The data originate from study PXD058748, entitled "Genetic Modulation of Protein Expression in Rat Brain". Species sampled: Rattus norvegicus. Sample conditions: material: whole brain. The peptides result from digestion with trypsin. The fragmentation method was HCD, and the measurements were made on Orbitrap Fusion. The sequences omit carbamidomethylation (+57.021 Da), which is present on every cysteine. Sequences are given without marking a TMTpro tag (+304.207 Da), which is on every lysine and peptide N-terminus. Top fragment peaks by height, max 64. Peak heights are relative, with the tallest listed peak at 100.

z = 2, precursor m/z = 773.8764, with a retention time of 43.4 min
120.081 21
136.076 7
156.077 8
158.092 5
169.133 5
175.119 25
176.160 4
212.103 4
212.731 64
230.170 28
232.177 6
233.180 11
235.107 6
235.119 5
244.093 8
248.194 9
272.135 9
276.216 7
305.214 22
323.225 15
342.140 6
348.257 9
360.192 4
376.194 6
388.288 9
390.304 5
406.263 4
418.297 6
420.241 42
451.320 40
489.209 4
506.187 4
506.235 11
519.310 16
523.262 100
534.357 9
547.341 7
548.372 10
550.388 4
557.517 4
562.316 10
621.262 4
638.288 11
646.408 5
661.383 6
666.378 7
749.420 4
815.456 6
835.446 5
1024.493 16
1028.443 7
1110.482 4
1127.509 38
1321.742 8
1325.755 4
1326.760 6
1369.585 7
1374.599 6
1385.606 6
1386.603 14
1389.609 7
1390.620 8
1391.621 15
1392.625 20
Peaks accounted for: y1 = 175.119; y3 = 376.194; y4 = 523.262; y5 = 638.288; y8 = 1028.443; y9 = 1127.509; b1 = 420.241; b2 = 519.310; b3 = 666.378; b6 = 1024.493; y1-NH3 = 158.092; y2-NH3 = 272.135; y4-NH3 = 506.235; y5-NH3 = 621.262; y9-NH3 = 1110.482; int FS = 235.107; int NE = 244.093; int FNED = 506.187; immonium F = 120.081; tag ion = 305.214
Plausible peptides: {"DVFNEDFSNR": "99%"}
Modified residues: only the fixed ones
Formula: C61[13C]7H100N16[15N]2O23
Calculated mass: 1545.7384 Da
Error: -0.1 ppm
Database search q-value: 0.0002
Neutral mass: 1545.738 Da